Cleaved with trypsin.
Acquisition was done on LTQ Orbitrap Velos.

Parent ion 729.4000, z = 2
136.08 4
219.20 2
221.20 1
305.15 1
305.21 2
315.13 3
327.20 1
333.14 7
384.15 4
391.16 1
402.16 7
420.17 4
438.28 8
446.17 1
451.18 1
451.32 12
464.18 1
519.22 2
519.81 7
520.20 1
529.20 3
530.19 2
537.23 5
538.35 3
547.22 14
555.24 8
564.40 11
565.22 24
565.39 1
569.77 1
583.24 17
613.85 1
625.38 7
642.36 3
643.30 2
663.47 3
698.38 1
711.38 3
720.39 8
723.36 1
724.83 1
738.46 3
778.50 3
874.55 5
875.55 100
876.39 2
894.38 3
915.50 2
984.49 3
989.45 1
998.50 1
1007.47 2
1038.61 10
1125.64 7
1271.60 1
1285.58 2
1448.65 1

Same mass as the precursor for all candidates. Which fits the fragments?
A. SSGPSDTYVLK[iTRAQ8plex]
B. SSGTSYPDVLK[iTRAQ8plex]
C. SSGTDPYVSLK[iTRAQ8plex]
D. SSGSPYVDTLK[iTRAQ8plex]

SSGTSYPDVLK[iTRAQ8plex], choice B. The b and y ions that match come to 7 for A, 16 for B, 8 for C and 6 for D.

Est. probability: 99%
Fragment assignments: 136.08 immonium Y, 305.15 a(4), 305.21 intact tag, 315.13 b(4)-H2O, 333.14 b(4), 402.16 b(5)-H2O, 420.17 b(5), 438.28 y(5)^2, 451.32 y(1), 519.81 y(6)^2, 555.24 a(6), 564.40 y(2), 565.22 b(6)-H2O, 583.24 b(6), 613.85 y(8)^2, 642.36 y(9)^2, 663.47 y(3), 720.39 precursor-H2O^2, 778.50 y(4), 875.55 y(5), 894.38 b(9), 989.45 b(10)-H2O, 1007.47 b(10), 1038.61 y(6), 1125.64 y(7)